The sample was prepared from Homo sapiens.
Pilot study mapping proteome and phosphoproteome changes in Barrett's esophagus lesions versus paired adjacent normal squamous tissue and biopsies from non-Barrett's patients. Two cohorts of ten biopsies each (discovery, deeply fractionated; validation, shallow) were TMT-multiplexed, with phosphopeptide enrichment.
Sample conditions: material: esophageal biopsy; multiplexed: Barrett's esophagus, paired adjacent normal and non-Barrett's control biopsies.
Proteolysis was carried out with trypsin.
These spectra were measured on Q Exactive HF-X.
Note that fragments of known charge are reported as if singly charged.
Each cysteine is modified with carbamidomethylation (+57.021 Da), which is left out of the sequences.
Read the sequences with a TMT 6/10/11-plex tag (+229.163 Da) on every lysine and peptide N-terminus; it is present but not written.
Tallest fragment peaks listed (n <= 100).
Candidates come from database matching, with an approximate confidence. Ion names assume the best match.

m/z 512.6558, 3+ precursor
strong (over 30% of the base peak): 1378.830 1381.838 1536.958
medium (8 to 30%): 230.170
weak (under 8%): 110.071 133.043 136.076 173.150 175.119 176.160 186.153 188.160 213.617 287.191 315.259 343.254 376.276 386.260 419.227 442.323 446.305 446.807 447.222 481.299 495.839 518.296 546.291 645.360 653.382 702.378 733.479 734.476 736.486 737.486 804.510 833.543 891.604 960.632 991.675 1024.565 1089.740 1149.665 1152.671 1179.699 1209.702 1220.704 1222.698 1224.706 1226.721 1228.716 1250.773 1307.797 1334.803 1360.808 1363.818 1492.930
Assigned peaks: Imm-C(cam) at 133.043 | tag ion at 230.170 | b1 at 287.191 | y1 at 376.276 | a2 at 419.227 | y4++ at 446.305 | b2 at 447.222 | y5++ at 495.839 | a3 at 518.296 | b3 at 546.291 | b4 at 645.360 | b5 at 702.378 | y4 at 891.604 | y6 at 1089.740
Candidates, best first:
#1 GCVVGTKK (90%)
Calculated monoisotopic mass: 1534.9474 Da
Precursor error: -1.2 ppm
Intensity explained: 17%
Bonds covered: 6 of 7
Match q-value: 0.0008
Protein's organism: Homo sapiens
Order taken from the database: T6-K7